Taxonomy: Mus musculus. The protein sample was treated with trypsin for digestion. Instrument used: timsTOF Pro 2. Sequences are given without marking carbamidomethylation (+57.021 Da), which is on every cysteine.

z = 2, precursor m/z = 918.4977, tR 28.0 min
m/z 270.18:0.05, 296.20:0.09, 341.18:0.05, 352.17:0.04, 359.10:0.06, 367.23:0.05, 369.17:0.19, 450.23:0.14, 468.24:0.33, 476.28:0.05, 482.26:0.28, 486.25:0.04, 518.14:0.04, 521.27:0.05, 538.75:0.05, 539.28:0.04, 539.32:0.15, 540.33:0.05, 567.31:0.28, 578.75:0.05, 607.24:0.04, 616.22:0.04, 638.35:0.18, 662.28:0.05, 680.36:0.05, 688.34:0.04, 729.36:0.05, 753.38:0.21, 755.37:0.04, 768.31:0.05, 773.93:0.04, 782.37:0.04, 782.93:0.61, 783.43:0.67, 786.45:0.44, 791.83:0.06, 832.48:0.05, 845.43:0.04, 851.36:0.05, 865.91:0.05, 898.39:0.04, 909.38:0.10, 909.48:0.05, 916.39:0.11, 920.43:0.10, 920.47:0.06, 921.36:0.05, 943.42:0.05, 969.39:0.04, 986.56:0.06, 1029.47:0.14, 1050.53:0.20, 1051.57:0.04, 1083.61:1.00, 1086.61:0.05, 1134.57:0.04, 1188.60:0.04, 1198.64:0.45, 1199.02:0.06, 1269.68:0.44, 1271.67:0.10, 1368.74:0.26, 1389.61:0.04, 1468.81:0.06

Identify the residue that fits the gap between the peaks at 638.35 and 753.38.
Between the peaks lies a gap of 115.03, matching aspartate (D), for which the residue mass is 115.03.

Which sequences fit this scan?
GDVPVVADPTVPNVTVTR (99%)

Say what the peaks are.
476.28 -> y4, 786.45 -> y7, 986.56 -> y9, 1083.61 -> y10, 1198.64 -> y11, 1269.68 -> y12, 1368.74 -> y13, 782.93 -> y15 2+, 832.48 -> y16 2+, 369.17 -> b4, 468.24 -> b5, 567.31 -> b6, 638.35 -> b7, 753.38 -> b8, 1050.53 -> b11, 773.93 -> y15-H2O 2+, 450.23 -> b5-H2O, 539.32 -> a6, 909.48 -> p-H2O 2+, 296.20 -> internal VPV, 367.23 -> internal PVVA, 482.26 -> internal PVVAD, 783.43 -> y15 2+ 13C